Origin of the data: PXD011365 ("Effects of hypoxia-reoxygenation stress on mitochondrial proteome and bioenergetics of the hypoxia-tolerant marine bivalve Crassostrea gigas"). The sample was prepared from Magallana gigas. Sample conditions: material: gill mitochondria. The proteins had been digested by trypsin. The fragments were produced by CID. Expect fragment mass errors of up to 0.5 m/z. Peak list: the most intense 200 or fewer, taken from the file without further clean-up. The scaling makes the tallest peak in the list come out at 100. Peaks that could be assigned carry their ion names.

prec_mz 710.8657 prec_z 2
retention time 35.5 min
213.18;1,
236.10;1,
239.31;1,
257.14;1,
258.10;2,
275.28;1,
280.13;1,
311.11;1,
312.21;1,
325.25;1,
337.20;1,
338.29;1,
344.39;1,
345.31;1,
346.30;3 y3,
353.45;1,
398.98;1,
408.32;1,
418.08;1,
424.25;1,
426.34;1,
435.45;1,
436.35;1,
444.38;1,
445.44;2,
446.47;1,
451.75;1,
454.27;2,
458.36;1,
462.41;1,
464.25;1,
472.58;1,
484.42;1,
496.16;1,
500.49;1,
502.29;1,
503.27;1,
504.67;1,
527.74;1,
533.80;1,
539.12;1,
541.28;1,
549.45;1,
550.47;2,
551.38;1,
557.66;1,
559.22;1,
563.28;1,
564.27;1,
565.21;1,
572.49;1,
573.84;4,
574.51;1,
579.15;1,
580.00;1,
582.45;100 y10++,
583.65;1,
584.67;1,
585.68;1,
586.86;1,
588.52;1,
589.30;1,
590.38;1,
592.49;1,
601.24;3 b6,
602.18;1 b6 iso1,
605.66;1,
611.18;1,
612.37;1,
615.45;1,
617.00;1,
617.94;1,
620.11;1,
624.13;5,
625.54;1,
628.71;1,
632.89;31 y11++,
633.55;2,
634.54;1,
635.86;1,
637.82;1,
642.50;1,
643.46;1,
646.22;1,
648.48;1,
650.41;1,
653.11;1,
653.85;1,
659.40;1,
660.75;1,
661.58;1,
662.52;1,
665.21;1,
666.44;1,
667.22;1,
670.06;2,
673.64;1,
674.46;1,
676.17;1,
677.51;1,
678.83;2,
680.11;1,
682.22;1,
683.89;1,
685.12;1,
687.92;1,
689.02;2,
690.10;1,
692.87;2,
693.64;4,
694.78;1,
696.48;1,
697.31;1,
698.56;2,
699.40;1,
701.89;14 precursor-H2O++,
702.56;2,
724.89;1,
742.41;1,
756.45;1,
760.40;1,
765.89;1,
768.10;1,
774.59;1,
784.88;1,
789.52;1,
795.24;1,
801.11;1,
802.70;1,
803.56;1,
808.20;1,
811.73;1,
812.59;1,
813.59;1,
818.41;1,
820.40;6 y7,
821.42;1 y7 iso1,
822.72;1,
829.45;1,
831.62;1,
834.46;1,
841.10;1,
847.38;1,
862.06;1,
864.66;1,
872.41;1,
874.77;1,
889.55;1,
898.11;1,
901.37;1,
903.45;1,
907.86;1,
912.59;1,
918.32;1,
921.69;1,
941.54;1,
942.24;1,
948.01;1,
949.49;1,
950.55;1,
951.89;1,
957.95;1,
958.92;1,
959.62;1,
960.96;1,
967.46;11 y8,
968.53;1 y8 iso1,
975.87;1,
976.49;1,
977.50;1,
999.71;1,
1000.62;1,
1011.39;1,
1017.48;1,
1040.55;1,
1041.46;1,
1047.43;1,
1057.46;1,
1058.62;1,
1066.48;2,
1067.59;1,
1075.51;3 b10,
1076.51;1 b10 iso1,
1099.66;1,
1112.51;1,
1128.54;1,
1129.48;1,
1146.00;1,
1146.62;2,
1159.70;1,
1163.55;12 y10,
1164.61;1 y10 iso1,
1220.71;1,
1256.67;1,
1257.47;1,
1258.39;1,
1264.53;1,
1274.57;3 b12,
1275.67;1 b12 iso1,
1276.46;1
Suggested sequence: GVTPVFNNM(+15.99)VAQK
How sure: 99%
Mass error: -0.8 ppm; Explained intensity: 70%; Measured neutral mass: 1419.717 Da